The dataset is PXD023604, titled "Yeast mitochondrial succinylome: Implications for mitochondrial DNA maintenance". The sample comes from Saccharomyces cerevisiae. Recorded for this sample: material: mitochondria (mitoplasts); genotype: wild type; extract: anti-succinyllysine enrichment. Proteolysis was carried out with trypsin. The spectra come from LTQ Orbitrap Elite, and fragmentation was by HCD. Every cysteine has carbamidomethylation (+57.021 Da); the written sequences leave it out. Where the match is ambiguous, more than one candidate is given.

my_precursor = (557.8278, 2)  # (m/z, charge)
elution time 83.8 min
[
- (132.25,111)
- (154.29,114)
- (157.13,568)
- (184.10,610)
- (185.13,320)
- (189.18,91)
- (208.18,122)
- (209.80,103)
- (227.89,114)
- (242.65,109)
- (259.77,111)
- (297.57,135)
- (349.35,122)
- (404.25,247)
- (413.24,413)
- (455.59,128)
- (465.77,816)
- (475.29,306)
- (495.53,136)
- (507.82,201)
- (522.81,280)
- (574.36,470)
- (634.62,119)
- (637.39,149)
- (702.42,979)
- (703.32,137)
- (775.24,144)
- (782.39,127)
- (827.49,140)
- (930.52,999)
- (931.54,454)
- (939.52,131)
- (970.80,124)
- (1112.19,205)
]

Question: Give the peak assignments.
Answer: y4 404.25, y5 475.29, y6 574.36, y7 702.42, y8 930.52, y8^2 465.77, b2 185.13, b3 413.24, a2 157.13

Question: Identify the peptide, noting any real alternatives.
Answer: ALK(succ)QVAGSLK
Posterior probability: 99%

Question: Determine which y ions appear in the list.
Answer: y4, y5, y6, y7 and y8.